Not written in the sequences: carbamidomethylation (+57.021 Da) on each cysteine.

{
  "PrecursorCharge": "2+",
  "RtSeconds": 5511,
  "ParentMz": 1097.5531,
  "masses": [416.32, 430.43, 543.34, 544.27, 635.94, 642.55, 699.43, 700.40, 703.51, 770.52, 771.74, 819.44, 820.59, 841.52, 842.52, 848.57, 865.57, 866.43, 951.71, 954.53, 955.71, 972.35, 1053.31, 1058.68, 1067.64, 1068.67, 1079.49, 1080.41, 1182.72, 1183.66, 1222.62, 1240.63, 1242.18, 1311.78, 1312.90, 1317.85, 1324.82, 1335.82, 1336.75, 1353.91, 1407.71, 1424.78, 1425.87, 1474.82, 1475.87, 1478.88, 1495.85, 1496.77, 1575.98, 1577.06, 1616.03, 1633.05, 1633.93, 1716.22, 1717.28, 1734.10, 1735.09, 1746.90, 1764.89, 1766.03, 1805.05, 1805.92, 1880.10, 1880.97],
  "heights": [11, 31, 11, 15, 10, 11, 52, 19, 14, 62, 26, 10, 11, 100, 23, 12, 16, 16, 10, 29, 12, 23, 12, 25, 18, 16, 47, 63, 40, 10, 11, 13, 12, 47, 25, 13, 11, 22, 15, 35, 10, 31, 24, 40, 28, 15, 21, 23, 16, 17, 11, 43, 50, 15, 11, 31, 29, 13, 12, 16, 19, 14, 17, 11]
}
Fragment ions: 430.43 is y4, 543.34 is y5, 642.55 is y6, 699.43 is y7, 770.52 is y8, 841.52 is y9, 954.53 is y10, 1067.64 is y11, 1182.72 is y12, 1311.78 is y13, 1474.82 is y14, 1575.98 is y15, 1633.05 is y16, 1734.10 is y17, 1805.05 is y18, 1240.63 is b12, 1424.78 is b14, 1495.85 is b15, 1764.89 is b18, 1880.10 is b19, 544.27 is b6-H2O, 703.51 is b8-NH3, 865.57 is b9-H2O, 1222.62 is b12-H2O, 1407.71 is b14-NH3, 1633.93 is b17-H2O, 1746.90 is b18-H2O, 700.40 is y7 iso1, 842.52 is y9 iso1, 955.71 is y10 iso1, 1183.66 is y12 iso1, 1312.90 is y13 iso1, 1425.87 is b14 iso1, 1475.87 is y14 iso1, 1496.77 is b15 iso1, 1577.06 is y15 iso1, 1735.09 is y17 iso1, 1766.03 is b18 iso1, 1805.92 is y18 iso1, 1880.97 is b19 iso1
Likeliest peptide: GFNAATGTYEDLLAAGVIDPAK (confidence 99%)
Modified residues: none
Elemental formula: C98H152N24O33
Calculated mass: 2193.0954 Da
Matched intensity: 69%
Protein match: Chaperonin GroEL 2 (groEL2, Q1D2S1)
Organism: Myxococcus xanthus
Measured neutral mass: 2193.092 Da
Peptide ends: one end was not made by the enzyme

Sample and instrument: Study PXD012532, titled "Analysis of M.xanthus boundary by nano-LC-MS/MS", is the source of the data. Material from Myxococcus xanthus DK 1622 was analysed. Sample details: strain: DK1622; material: colony cells from interaction zone; medium: CTT agar (1.5%); pairing: wild type with wild type (non-boundary); genotype: wild type. Peptides were produced with trypsin as the protease. Instrument: LTQ Orbitrap Velos; fragmentation: CID. MS2 resolution: low (0.5 m/z tolerance).